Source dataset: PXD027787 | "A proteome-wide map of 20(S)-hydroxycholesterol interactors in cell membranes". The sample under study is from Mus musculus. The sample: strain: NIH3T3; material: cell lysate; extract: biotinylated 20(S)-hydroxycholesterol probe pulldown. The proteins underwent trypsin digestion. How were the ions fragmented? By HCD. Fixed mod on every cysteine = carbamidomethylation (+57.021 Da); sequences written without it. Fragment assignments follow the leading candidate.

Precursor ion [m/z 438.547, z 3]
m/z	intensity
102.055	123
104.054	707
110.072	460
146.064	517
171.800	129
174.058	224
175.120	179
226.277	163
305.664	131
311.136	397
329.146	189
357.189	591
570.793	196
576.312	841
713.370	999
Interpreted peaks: y1 +R 175.120, y5 576.312, y6 +H 713.370, y6 2+ 357.189, y10 2+ 570.793, b1 +(+42.01)-M 174.058, a1 146.064, int. EQA-H2O 311.136, int. EQA 329.146, imm E 102.055, imm M 104.054, imm H 110.072
Match: (+42.01)-MEQAVHGESKR
Conf.: 90%
Molecular formula: C53H88N18O19S
Source protein: Sterol-4-alpha-carboxylate 3-dehydrogenase, decarboxylating (Nsdhl, Q9R1J0)
Position in protein: 1-11
Order not shown by the fragments: E2-V5, G7-K10